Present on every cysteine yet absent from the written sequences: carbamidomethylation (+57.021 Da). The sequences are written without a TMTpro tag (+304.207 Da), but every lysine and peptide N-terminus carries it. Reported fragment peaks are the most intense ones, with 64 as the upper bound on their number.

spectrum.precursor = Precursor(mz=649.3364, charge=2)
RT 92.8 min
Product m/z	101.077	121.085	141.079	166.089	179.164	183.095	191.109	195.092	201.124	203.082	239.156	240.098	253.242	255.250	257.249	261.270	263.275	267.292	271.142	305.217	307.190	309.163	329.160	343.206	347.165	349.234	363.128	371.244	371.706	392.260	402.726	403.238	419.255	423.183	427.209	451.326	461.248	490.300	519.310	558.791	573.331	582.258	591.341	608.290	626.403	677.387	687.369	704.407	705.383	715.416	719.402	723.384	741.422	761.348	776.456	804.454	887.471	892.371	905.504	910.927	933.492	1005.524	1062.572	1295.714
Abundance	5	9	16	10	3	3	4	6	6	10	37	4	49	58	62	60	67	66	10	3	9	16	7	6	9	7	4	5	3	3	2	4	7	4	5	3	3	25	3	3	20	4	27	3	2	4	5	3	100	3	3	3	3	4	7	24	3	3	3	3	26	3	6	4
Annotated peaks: 166.089 y1 +F | 419.255 b1 +N | 490.300 b2 +A | 591.341 b3 +T | 705.383 b4 +N | 804.454 b5 +V | 933.492 b6 +E | 573.331 b3-H2O | 687.369 b4-H2O | 677.387 a4 | 776.456 a5 | 905.504 a6
Proposed sequence: NATNVEQAF
Confidence in the match: 99%
Elemental formula: C50[13C]7H89N13[15N]2O19
Calculated mass: 1296.6635 Da
Error: -4.0 ppm
Explained intensity: 29%
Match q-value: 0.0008
From protein: small monomeric GTPase (Rab1b, G3I2E9)
Taxon: Cricetulus griseus
Neutral mass: 1296.658 Da
Order not fixed by the main ion series: Q7-A8

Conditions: Source organism: Cricetulus griseus. The protease here was trypsin. Measurements were performed with timsTOF Pro as the instrument.